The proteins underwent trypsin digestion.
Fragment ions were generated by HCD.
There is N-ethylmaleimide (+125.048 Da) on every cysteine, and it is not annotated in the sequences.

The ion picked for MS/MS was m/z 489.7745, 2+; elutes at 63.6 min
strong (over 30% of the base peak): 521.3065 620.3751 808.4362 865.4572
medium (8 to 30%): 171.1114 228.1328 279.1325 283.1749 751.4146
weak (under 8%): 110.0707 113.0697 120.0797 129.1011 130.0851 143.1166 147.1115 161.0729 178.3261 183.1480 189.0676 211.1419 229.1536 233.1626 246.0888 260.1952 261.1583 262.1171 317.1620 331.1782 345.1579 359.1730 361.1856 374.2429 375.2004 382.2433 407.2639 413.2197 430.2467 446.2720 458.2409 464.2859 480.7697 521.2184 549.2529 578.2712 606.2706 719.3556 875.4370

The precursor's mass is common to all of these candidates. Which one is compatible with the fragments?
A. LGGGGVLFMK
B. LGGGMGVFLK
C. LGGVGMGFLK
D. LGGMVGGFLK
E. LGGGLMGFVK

D, LGGMVGGFLK. Number of matched b and y ions: 6 for A, 9 for B, 10 for C, 15 for D and 6 for E.

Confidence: almost certain
Marked peaks: immonium F (120.0797), y1-H2O+ (129.1011), y1-NH3+ (130.0851), a2+ (143.1166), y1+ (147.1115), int(GM-CO) (161.0729), b2+ (171.1114), int(GM) (189.0676), b3+ (228.1328), int(GGM) (246.0888), y2+ (260.1952), y5++ (261.1583), int(GGF) (262.1171), a4+ (331.1782), int(GGMV) (345.1579), b4+ (359.1730), int(VGGF) (361.1856), int(GGFL) (375.2004), y3+ (407.2639), a5+ (430.2467), y4-H2O+ (446.2720), b5+ (458.2409), y4+ (464.2859), precursor-H2O++ (480.7697), y5+ (521.3065), y6+ (620.3751), b8+ (719.3556), y7+ (751.4146), y8+ (808.4362), y9+ (865.4572)